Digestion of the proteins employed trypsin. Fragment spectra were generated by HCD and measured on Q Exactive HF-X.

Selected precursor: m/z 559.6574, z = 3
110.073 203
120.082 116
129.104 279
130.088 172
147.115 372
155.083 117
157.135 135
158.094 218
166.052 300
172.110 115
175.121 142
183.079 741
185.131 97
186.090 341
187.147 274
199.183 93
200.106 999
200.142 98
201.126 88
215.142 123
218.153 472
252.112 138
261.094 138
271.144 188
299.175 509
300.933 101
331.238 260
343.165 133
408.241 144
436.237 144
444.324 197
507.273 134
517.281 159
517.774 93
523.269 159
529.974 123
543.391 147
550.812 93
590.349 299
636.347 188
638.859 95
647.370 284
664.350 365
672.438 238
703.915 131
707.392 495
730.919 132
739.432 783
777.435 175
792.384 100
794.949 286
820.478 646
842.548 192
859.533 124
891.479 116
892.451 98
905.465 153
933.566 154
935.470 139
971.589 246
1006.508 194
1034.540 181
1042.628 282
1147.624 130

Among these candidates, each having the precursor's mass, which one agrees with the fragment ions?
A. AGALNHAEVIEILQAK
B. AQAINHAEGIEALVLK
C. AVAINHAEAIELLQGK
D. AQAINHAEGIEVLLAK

Choose D, AQAINHAEGIEVLLAK.

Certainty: very high
Ion assignments:
147.115: y_1
218.153: y_2
331.238: y_3
444.324: y_4
543.391: y_5
672.438: y_6
842.548: y_8
971.589: y_9
1042.628: y_10
590.349: y_11++
647.370: y_12++
703.915: y_13++
739.432: y_14++
200.106: b_2
271.144: b_3
129.104: y_1-H2O
130.088: y_1-NH3
200.142: y_2-H2O
201.126: y_2-NH3
638.859: y_12-NH3++
730.919: y_14-NH3++
794.949: y_15-NH3++
183.079: b_2-NH3
172.110: a_2
157.135: internal AI-CO
185.131: internal AI
252.112: internal NH
299.175: internal AIN
436.237: internal AINH
110.073: imm. H